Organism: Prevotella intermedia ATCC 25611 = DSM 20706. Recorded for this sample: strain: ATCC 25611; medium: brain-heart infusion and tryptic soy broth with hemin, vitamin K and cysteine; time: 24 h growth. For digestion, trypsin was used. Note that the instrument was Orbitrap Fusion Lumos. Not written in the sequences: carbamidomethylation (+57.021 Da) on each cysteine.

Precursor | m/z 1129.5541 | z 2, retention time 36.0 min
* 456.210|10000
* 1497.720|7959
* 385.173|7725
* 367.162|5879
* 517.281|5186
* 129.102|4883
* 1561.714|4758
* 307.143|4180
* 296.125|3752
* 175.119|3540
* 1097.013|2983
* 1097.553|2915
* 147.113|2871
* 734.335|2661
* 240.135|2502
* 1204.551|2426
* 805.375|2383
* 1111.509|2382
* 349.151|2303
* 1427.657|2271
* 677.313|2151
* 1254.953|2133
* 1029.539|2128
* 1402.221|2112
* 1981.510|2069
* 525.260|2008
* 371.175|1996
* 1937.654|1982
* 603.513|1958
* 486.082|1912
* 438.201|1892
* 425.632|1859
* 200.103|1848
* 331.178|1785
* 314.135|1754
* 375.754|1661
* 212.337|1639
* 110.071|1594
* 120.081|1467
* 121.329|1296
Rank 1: [+26.0157]-EASAALKPM[+15.9949]IAAGAEAGCPICK, 85%
Modified residues: an acetaldehyde adduct on the N-terminus and oxidation on M9
Explained intensity: 64%
Bond coverage: 11 of 21
What each peak is: y1-18 at 129.102; y1 at 147.113; int AAG at 200.103; b3-18 at 296.125; y2 at 307.143; b3 at 314.135; b4-18 at 367.162; int CPI at 371.175; b4 at 385.173; b5-18 at 438.201; b5 at 456.210; y4 at 517.281; y5 at 677.313; y6 at 734.335; y7 at 805.375; precursor-64^2+ at 1097.553; y12 at 1204.551; y15-64 at 1497.720; y15 at 1561.714